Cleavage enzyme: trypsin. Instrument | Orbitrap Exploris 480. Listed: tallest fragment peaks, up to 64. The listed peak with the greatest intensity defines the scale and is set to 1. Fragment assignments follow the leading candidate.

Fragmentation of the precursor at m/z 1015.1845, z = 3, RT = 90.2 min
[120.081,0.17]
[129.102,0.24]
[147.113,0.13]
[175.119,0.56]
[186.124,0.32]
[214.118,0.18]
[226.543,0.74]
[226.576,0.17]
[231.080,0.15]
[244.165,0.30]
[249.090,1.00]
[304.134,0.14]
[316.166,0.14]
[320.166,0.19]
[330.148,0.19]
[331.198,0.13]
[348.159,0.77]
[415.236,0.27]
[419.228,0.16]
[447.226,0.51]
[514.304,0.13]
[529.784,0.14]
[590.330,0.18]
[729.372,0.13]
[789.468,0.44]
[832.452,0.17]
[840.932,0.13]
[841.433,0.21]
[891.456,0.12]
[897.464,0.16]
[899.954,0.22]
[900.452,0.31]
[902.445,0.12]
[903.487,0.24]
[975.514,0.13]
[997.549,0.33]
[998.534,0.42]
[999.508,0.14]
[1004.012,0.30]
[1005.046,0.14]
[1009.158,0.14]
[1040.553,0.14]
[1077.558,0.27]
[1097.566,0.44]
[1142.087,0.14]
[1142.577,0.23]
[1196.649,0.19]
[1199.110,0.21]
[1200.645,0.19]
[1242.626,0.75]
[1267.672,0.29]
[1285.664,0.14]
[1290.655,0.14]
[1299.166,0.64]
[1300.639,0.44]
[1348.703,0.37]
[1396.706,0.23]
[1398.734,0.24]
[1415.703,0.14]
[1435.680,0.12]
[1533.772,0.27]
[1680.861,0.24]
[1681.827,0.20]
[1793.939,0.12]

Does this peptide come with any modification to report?
Yes. The peptide carries the following: oxidation on M1.

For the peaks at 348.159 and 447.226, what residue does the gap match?
The difference is 99.067, which corresponds to valine (V), residue mass 99.068.

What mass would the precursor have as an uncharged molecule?
Neutral mass: 3042.532 Da; formula: (m/z − 1.00728) × 3.

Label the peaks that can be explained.
ion	m/z
y(1)	175.119
y(6)	590.330
y(8)	832.452
y(9)	903.487
y(10)	1040.553
y(11)	1097.566
y(12)	1196.649
y(13)	1267.672
y(14)	1396.706
y(15)	1533.772
y(16)	1680.861
y(16)(2+)	840.932
y(17)	1793.939
y(17)(2+)	897.464
y(19)(2+)	975.514
y(20)(2+)	1004.012
y(21)(2+)	1077.558
y(22)(2+)	1142.087
y(23)(2+)	1199.110
y(24)(2+)	1242.626
y(25)(2+)	1299.166
y(26)(2+)	1348.703
b(2)	249.090
b(3)	348.159
b(4)	447.226
y(4)-NH3	415.236
y(25)-NH3(2+)	1290.655
b(2)-H2O	231.080
b(3)-H2O	330.148
a(3)	320.166
internal GGV	214.118
imm F	120.081
y(16)(2+) M+1	841.433

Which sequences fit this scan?
M[+15.9949]TVVISNEFGGVIFHEAVGHALEASSVAR (confident)